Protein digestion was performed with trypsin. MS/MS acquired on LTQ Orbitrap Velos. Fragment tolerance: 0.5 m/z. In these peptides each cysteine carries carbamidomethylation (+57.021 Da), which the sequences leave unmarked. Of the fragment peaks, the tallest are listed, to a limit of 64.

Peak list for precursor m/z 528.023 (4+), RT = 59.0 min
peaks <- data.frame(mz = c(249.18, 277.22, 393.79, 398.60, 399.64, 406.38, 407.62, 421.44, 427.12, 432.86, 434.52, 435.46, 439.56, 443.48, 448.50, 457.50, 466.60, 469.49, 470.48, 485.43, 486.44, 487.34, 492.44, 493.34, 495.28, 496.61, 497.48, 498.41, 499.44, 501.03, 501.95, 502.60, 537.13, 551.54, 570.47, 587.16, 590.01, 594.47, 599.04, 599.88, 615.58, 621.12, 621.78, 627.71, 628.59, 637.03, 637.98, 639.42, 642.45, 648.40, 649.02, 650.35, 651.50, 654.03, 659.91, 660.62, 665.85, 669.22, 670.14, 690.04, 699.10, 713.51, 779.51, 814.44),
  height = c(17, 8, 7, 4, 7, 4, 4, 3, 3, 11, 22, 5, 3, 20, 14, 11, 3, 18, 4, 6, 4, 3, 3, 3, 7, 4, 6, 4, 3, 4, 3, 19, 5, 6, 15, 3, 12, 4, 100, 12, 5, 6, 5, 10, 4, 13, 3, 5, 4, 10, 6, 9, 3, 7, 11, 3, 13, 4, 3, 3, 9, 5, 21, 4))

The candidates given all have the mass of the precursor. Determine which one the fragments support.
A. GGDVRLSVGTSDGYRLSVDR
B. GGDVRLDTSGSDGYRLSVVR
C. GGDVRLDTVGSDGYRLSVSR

Candidate C. Tally of matched b and y ions: 6 for A, 11 for B and 19 for C.

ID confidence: confident, 99%
Fragment assignments: 432.86 y12 3+, 448.50 y4 or b9-H2O 2+, 457.50 b9 2+, 469.49 y8 2+, 570.47 y10 2+, 590.01 y11-H2O 2+, 599.04 y11 2+, 627.71 y17 3+, 648.40 y12 2+, 665.85 y18 3+, 699.10 y13 2+, 814.44 b8